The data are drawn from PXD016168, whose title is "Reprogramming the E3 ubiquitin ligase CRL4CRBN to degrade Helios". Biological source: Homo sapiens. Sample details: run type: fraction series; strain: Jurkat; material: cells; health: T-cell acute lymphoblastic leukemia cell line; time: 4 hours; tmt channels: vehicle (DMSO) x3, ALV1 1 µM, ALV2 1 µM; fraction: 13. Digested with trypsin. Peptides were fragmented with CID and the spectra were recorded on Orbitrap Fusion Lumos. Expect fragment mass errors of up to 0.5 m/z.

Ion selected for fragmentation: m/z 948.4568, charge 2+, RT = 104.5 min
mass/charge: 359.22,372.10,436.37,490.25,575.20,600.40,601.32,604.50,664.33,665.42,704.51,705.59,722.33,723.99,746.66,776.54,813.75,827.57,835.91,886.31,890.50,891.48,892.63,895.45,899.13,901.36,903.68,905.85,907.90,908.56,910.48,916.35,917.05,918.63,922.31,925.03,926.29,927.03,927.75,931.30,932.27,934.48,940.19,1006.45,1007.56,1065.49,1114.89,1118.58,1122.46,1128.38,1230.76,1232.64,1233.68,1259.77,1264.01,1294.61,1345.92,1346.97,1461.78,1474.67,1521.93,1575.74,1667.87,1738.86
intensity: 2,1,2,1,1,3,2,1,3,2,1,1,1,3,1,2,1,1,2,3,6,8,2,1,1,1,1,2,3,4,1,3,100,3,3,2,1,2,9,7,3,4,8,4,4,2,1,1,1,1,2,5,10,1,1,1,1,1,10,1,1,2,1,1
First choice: (tmt)-EMLTADNLDIDNM(ox)R
ID confidence: 90%
Could also be: none found
Modified residues: a TMT 6/10/11-plex tag on the N-terminus and oxidation on M13
Chemical formula: C74[13C]4H131N20[15N]O29S2
Monoisotopic mass: 1894.8968 Da
Precursor mass error: +1.2 ppm
Share of listed intensity explained: 11%
Bonds covered: 3 of 13
Species: Homo sapiens
Precursor neutral mass: 1894.899 Da
Order not fixed by the main ion series: E1-D6, N7-D9, I10-D11, N12-R14
Ions assigned: 436.37 y3, 664.33 y5, 890.50 b6, 940.19 parent-NH3++, 1006.45 y8, 1232.64 b9